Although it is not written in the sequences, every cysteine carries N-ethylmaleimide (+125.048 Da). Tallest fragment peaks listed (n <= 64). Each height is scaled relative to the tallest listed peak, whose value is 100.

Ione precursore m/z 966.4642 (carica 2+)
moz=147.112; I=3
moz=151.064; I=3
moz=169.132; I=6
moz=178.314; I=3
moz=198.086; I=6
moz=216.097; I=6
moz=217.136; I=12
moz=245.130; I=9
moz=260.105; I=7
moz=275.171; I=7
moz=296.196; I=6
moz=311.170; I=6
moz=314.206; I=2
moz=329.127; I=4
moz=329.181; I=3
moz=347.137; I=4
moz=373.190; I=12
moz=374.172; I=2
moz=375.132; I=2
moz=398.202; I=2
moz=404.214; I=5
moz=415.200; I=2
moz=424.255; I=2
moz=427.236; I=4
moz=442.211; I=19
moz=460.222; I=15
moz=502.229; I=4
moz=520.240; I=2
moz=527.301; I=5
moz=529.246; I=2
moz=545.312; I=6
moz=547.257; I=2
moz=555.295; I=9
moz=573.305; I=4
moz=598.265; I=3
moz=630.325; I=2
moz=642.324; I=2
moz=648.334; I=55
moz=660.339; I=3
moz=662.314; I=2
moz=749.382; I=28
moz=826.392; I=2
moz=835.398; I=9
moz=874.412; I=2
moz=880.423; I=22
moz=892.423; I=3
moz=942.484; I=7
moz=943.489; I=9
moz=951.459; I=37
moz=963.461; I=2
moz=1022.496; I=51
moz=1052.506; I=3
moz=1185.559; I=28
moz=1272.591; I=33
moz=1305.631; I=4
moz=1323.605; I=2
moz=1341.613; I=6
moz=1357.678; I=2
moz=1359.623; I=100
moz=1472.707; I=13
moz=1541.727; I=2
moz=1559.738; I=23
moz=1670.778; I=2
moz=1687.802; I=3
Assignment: LMQSISSYAAMTPFEGAK (prob. 0.99)
PTMs: none; Formula: C85H134N20O27S2; Monoisotopic mass: 1930.9169 Da; Explained intensity: 88%; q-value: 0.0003; Protein match: Short-chain dehydrogenase/reductase SDR family protein (FGENESH: predicted gene_8.195, A0A0K3CFI6); Protein positions: 250-267; Taxon: Rhodotorula toruloides; Stretches of unproven order: L1-M2, P13-F14, G16-A17
Peak annotations: {"147.112": "y1", "198.086": "internal QS-H2O", "216.097": "internal QS", "217.136": "a2", "245.130": "b2", "260.105": "internal MQ", "275.171": "y3", "311.170": "internal QSI-H2O", "329.127": "internal MQS-H2O", "329.181": "internal QSI", "347.137": "internal MQS", "373.190": "b3", "374.172": "internal PFE", "404.214": "y4", "442.211": "b4-H2O", "460.222": "b4", "502.229": "internal PFEGA", "545.312": "a5", "555.295": "b5-H2O", "573.305": "b5", "630.325": "y6-H2O", "642.324": "b6-H2O", "648.334": "y6", "660.339": "b6", "749.382": "y7", "835.398": "y16-H2O^2", "880.423": "y8", "892.423": "b8-H2O", "951.459": "y9", "963.461": "b9-H2O", "1022.496": "y10", "1052.506": "b10", "1185.559": "y11", "1272.591": "y12", "1341.613": "y13-H2O", "1359.623": "y13", "1472.707": "y14", "1541.727": "y15-H2O", "1559.738": "y15", "1670.778": "y16-NH3", "1687.802": "y16"}

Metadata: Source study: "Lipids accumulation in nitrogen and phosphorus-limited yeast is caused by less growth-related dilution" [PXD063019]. The study's record names Yarrowia lipolytica and Rhodotorula toruloides. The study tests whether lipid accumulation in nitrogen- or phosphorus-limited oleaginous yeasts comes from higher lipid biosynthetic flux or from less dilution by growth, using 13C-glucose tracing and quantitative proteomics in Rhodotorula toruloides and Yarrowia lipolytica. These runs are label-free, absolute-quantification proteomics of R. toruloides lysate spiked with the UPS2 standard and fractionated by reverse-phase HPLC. Recorded for this sample: strain: IFO0880; material: cells; method: label-free data-dependent acquisition, Orbitrap Fusion Lumos. The digestion used trypsin. Peptides were fragmented with HCD.